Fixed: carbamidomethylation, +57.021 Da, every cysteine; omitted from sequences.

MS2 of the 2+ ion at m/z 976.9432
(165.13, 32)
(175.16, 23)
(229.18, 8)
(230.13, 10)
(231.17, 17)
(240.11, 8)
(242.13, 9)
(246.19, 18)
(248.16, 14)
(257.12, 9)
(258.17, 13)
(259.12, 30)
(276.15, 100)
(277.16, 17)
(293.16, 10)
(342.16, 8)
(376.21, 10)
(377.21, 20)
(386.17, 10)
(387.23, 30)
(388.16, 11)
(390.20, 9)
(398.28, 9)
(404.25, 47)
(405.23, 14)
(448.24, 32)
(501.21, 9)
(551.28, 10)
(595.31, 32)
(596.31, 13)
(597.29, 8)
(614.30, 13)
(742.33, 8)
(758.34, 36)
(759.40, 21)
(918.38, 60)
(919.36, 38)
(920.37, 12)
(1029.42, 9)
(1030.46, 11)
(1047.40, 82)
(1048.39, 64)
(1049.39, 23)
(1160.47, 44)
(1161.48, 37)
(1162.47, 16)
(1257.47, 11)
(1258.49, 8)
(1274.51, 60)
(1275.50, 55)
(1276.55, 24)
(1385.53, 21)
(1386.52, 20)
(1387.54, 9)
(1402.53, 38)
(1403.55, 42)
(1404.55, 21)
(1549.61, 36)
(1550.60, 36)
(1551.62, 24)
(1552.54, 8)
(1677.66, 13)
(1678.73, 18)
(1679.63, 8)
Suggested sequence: FQQFQNLECYFAMAR
Confidence: 0.99
PTMs: only the fixed ones
Elemental formula: C88H125N23O24S2
Calculated monoisotopic mass: 1951.8709 Da
Error: +0.5 ppm
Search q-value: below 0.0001
Source protein: 5-methyltetrahydropteroyltriglutamate--homocysteine methyltransferase (metE, Q117R7)
Residues: 84-98
Protein's organism: Trichodesmium erythraeum
Observed mass: 1951.872 Da
Fragment matches: 175.16 -> y1, 246.19 -> y2, 377.21 -> y3, 448.24 -> y4, 595.31 -> y5, 758.34 -> y6, 918.38 -> y7, 1047.40 -> y8, 1160.47 -> y9, 1274.51 -> y10, 1402.53 -> y11, 1549.61 -> y12, 1677.66 -> y13, 276.15 -> b2, 404.25 -> b3, 551.28 -> b4, 229.18 -> y2-17, 1029.42 -> y8-18, 1030.46 -> y8-17, 1257.47 -> y10-17, 1385.53 -> y11-17, 258.17 -> b2-18, 259.12 -> b2-17, 386.17 -> b3-18, 387.23 -> b3-17, 248.16 -> a2, 376.21 -> a3, 405.23 -> b3 13C, 596.31 -> y5 13C, 759.40 -> y6 13C, 919.36 -> y7 13C, 1048.39 -> y8 13C, 1161.48 -> y9 13C, 1258.49 -> y10-17 13C, 1275.50 -> y10 13C, 1386.52 -> y11-17 13C, 1403.55 -> y11 13C, 1550.60 -> y12 13C

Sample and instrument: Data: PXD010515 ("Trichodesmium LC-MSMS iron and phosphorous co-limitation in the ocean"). In terms of species, the sample is from Trichodesmium erythraeum IMS101. Sample details: strain: IMS101. The digesting enzyme was trypsin. The mass spectrometer used for acquisition was Orbitrap Fusion. Expect fragment mass errors of up to 0.5 m/z.